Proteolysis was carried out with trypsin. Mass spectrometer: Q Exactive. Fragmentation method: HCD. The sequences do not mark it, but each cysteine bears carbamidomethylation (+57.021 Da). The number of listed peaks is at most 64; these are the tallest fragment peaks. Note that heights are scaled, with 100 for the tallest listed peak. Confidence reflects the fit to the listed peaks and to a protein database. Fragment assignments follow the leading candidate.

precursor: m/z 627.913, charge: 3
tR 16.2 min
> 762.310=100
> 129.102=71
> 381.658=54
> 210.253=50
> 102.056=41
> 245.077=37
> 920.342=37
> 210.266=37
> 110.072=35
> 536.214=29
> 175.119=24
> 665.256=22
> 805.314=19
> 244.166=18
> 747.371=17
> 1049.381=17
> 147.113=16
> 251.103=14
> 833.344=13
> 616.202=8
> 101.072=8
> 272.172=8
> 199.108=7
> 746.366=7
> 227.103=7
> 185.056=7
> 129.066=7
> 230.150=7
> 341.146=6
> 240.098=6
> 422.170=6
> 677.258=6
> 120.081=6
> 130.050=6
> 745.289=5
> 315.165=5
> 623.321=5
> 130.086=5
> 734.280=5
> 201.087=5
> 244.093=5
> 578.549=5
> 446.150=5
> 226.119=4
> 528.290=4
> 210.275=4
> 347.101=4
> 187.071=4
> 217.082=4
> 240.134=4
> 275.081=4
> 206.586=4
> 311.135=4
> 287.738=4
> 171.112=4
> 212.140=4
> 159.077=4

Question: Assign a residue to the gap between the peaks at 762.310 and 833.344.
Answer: Observed difference: 71.034. Matching residue: alanine (A). Residue mass: 71.037.

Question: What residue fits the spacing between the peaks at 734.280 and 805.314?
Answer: Peak-to-peak difference 71.034; matches alanine (A), residue mass 71.037.

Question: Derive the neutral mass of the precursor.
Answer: Result 1880.717 Da; calc: (m/z − 1.00728) × 3.

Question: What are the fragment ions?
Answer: 147.11 is y1 +K, 422.17 is y3 +CD, 536.21 is y4 +N, 665.26 is y5 +E, 762.31 is y6 +P, 381.66 is y6^2, 833.34 is y7 +A, 315.17 is b3 +KAD, 677.26 is b6 +CSD, 734.28 is b7 +G, 805.31 is b8 +A, 920.34 is b9 +D, 1049.38 is b10 +E, 129.10 is y1-H2O, 130.09 is y1-NH3, 745.29 is y6-NH3, 244.09 is DGA internal, 341.15 is PEN internal, 347.10 is ADC internal, 616.20 is PENCD internal, 102.06 is Imm-E

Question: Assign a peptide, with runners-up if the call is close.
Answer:
1. KADCSDGADEAPENCDK: 0.99